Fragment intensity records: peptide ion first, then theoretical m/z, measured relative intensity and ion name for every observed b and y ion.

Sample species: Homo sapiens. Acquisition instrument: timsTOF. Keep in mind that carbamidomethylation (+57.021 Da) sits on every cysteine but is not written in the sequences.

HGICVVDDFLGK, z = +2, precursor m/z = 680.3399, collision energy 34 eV
896.393|100 = b8
567.271|70 = b5
1156.546|62 = b10
1165.592|51 = y10
1222.614|45 = y11
1213.567|44 = b11
308.172|41 = b3
892.477|41 = y8
464.287|39 = y4
317.218|35 = y3
579.314|31 = y5
793.409|28 = y7
781.366|27 = b7
1052.508|24 = y9
468.202|23 = b4
1043.462|22 = b9
694.341|21 = y6
666.339|15 = b6

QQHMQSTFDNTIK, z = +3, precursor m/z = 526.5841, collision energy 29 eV
394.183|100 = b3
716.320|60 = b12++
475.287|55 = y4
525.224|48 = b4
527.264|48 = y9++
737.383|37 = y6
361.245|37 = y3
1103.458|36 = b9
590.314|35 = y5
838.430|35 = y7
653.282|29 = b5
609.254|28 = b10++
925.463|24 = y8
661.314|21 = y11++

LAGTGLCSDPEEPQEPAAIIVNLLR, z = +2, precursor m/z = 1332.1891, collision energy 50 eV
875.393|100 = b9
760.366|70 = b8
972.445|53 = b10
1079.693|52 = y10
1101.488|39 = b11
1230.531|39 = b12
614.398|30 = y5